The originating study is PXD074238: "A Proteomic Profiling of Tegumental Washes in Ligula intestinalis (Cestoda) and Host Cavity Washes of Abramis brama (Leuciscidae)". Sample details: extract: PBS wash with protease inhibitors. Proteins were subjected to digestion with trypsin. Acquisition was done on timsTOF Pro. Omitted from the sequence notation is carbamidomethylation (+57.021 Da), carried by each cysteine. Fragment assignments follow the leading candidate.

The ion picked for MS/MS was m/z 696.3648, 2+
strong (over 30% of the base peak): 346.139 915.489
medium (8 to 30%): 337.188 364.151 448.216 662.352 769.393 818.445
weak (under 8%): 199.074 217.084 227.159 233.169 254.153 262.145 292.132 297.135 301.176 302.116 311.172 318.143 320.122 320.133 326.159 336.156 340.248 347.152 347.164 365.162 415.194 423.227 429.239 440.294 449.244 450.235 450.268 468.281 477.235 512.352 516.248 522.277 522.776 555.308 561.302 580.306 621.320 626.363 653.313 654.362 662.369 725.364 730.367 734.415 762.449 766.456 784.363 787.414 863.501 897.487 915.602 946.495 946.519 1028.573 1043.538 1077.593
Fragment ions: no assignments
Ranking: not identified